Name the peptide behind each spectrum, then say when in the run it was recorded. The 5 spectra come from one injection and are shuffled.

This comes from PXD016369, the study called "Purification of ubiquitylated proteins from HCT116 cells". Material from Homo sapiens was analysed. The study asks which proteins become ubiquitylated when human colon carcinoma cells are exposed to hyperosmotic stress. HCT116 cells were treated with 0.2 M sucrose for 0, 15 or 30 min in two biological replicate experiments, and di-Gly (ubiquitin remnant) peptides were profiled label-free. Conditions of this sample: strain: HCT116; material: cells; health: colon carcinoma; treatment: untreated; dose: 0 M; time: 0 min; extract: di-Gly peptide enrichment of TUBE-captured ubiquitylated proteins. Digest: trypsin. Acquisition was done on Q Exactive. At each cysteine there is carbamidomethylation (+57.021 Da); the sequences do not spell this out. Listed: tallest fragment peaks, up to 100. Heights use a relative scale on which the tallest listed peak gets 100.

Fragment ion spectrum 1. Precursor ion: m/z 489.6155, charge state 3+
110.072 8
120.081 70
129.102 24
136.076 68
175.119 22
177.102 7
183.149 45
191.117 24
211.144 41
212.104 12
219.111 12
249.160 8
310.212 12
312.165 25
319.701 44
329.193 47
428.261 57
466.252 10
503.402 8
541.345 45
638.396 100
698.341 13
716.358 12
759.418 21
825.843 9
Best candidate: TK(+114.04)AEATIPLVPGR (very strong, 99%)
Fragment ions: 175.119 [y1], 329.193 [y3], 428.261 [y4], 541.345 [y5], 638.396 [y6], 319.701 [y6^2+], 716.358 [b6], 312.165 [y3-NH3], 698.341 [b6-H2O], 183.149 [internal-IP-CO], 211.144 [internal-IP], 310.212 [internal-PLV]
Recorded at 67.7 min

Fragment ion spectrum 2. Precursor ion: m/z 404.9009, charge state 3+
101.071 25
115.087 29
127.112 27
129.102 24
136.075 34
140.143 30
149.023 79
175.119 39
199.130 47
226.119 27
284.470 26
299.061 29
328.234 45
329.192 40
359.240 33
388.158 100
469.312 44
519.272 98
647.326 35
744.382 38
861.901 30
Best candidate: K(+114.04)IIPQCIAR (very strong, 99%)
Fragment ions: 175.119 [y1], 359.240 [y3], 519.272 [y4], 647.326 [y5], 744.382 [y6], 469.312 [b3], 328.234 [a2], 101.071 [immonium Q]
Recorded at 60.6 min

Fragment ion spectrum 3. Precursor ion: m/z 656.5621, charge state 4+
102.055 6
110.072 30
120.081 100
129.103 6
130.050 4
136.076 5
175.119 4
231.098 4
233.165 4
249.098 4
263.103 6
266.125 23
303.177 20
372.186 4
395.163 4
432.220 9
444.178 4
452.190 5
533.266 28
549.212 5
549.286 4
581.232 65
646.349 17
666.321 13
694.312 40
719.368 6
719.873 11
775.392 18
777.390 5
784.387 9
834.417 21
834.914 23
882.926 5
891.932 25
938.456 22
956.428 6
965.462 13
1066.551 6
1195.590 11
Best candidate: HQEGEIFDTEK(+114.04)EKYEITEQR (very strong, 98%)
Fragment ions: 175.119 [y1], 303.177 [y2], 432.220 [y3], 533.266 [y4], 646.349 [y5], 775.392 [y6], 938.456 [y7], 1066.551 [y8], 1195.590 [y9], 719.368 [y10^2+], 834.417 [y12^2+], 891.932 [y13^2+], 965.462 [y14^2+], 266.125 [b2], 395.163 [b3], 452.190 [b4], 581.232 [b5], 694.312 [b6], 882.926 [y13-H2O^2+], 249.098 [b2-NH3], 666.321 [a6], 231.098 [internal-TE], 263.103 [internal-FD], 372.186 [internal-EK(+114.04)], 102.055 [immonium E], 110.072 [immonium H], 120.081 [immonium F], 136.076 [immonium Y], 834.914 [y12^2+ isotope]
Recorded at 70.4 min

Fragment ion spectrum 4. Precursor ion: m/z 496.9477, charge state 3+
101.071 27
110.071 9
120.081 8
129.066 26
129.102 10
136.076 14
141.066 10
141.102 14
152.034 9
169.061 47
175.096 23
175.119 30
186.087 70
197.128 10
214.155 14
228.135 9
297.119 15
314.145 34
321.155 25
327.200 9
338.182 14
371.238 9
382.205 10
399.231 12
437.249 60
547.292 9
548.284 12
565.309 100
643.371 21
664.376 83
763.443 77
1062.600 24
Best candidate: GQQIGK(+114.04)VVQVYR (very strong, 99%)
Fragment ions: 175.119 [y1], 338.182 [y2], 437.249 [y3], 565.309 [y4], 664.376 [y5], 763.443 [y6], 1062.600 [y8], 186.087 [b2], 314.145 [b3], 321.155 [y2-NH3], 548.284 [y4-NH3], 169.061 [b2-NH3], 297.119 [b3-NH3], 228.135 [internal-VQ], 327.200 [internal-VVQ], 399.231 [internal-GK(+114.04)V], 101.071 [immonium Q], 136.076 [immonium Y]
Recorded at 64.6 min

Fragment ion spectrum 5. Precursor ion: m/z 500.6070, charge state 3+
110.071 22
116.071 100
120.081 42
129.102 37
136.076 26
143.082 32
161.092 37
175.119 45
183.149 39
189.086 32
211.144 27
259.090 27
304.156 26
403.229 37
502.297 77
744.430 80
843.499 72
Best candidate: STEEPIVK(+114.04)VVER (very strong, 99%)
Fragment ions: 175.119 [y1], 304.156 [y2], 403.229 [y3], 502.297 [y4], 744.430 [y5], 843.499 [y6], 189.086 [b2], 161.092 [a2], 183.149 [internal-PI-CO], 211.144 [internal-PI], 259.090 [internal-EE]
Recorded at 67.8 min